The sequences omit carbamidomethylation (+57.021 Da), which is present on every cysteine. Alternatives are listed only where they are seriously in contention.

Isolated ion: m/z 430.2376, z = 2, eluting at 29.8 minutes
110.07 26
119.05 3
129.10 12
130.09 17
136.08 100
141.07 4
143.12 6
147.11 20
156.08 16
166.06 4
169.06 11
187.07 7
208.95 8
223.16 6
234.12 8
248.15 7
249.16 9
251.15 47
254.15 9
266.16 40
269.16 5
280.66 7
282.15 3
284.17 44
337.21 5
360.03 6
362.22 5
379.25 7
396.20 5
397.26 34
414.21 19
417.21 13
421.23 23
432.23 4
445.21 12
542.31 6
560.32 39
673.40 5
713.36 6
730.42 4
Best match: EGLYLHK, probability 99%
Molecular formula: C40H62N10O11; Theoretical neutral mass: 858.4600 Da; Bonds covered: 6 of 6; Source protein: R-spondin-1 (RSPO1, Q2MKA7); Position in protein: 116-122; Organism: Homo sapiens; Measured neutral mass: 858.461 Da
Annotated peaks:
y1+: 147.11
y2+: 284.17
y3+: 397.26
y4+: 560.32
y4++: 280.66
y5+: 673.40
y5++: 337.21
y6+: 730.42
b2+: 187.07
b6+: 713.36
y1-H2O+: 129.10
y1-NH3+: 130.09
y2-H2O+: 266.16
y3-H2O+: 379.25
y4-H2O+: 542.31
b2-H2O+: 169.06
b3-H2O+: 282.15
b4-H2O+: 445.21
p-H2O++: 421.23
LH-CO internal: 223.16
LH internal: 251.15
YLH internal: 414.21
imm H: 110.07
imm Y: 136.08

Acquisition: Sample species: Homo sapiens. Cleaved with trypsin. Fragmentation mode: HCD.